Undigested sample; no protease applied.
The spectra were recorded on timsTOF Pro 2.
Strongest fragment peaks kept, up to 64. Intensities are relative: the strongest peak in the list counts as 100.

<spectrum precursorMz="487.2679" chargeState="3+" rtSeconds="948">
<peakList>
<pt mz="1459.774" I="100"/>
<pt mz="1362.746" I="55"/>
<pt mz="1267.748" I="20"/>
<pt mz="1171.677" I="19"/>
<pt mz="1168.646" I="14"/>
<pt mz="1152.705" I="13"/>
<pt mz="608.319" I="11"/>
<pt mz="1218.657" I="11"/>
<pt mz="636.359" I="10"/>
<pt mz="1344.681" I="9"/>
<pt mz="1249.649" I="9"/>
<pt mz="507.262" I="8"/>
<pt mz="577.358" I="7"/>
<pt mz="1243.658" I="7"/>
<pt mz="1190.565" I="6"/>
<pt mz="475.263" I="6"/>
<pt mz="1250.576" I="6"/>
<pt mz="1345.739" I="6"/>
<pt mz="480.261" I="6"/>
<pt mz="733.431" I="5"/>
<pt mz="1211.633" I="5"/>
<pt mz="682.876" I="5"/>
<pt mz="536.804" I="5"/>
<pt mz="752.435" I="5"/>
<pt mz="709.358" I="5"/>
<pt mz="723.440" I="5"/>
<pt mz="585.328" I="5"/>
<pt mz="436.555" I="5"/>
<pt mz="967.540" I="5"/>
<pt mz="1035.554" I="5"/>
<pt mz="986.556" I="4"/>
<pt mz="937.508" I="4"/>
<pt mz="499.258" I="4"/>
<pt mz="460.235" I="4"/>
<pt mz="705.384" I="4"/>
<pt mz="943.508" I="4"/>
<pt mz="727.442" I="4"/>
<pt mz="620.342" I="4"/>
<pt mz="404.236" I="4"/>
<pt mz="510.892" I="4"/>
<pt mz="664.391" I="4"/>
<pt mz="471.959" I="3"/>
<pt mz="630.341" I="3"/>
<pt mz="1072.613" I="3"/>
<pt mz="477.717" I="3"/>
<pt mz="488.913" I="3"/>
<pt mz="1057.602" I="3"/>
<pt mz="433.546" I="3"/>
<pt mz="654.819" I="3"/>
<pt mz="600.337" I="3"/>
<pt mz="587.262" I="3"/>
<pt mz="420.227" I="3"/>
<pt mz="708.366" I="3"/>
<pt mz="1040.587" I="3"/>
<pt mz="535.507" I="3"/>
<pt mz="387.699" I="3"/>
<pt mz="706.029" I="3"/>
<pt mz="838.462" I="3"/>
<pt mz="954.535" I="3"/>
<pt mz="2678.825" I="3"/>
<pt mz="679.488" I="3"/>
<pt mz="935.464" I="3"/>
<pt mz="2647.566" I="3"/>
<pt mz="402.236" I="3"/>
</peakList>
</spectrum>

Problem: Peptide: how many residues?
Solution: The peptide is 14 residues long.

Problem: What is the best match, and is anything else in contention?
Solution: PPRILSSTTSKVSS 99%

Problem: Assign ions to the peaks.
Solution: 420.227 y4, 507.262 y5, 608.319 y6, 709.358 y7, 1362.746 y13, 577.358 b5, 664.391 b6, 1040.587 b10, 1168.646 b11, 1267.748 b12, 402.236 y4-18, 1344.681 y13-18, 1345.739 y13-17, 733.431 b7-18, 1459.774 p

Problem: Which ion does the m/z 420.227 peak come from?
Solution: Peak at m/z 420.227, assigned y4: the last 4 residues (KVSS), charge 1+.

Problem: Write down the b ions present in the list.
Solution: b5, b6, b10, b11 and b12.